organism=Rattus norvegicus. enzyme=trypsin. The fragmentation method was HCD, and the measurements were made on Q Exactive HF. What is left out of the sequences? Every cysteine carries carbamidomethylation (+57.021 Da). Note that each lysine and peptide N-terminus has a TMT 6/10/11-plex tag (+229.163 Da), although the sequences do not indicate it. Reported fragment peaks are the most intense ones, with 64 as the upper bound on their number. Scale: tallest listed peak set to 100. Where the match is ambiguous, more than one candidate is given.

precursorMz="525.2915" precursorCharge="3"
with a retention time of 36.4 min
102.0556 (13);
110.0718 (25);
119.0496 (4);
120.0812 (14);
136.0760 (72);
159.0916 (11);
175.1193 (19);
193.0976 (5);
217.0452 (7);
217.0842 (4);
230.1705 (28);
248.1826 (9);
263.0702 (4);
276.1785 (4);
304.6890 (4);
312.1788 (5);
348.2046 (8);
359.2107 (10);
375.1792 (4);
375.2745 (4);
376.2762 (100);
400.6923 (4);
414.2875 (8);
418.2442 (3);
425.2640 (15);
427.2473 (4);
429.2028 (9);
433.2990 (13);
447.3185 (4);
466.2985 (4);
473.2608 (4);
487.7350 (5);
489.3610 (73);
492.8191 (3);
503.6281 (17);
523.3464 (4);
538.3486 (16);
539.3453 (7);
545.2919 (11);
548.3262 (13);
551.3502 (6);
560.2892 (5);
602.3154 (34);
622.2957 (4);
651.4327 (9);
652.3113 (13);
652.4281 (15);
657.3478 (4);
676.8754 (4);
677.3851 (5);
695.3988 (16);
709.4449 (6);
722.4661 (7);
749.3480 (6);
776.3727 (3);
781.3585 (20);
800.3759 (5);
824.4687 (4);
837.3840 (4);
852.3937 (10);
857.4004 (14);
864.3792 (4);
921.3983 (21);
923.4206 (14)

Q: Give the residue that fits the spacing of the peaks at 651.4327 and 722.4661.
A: It works out to 71.0334, which fits alanine (A) (residue mass 71.0371).

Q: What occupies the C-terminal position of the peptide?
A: That is arginine (R).

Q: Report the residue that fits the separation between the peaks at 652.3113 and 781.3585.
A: The two peaks differ by 129.0472; this matches glutamate (E), residue mass 129.0426.

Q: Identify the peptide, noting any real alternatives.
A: GYSDEAALILHR
ID confidence: 99%

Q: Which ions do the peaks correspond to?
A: {"136.0760": "immonium Y", "230.1705": "cleaved tag", "110.0718": "immonium H", "781.3585": "b5", "175.1193": "y1", "538.3486": "y4", "425.2640": "y3", "923.4206": "b7", "652.3113": "b4", "102.0556": "immonium E", "852.3937": "b6", "651.4327": "y5", "722.4661": "y6", "312.1788": "y2"}
Likely interfering peptide: EWGM[Oxidation]DGYIK (3+, m/z 524.94): y1 376.2762, y2 489.3610, b2 545.2919, b3 602.3154, y3 652.4281, y4 709.4449, b4 749.3480, y5 824.4687, b5 864.3792, b6 921.3983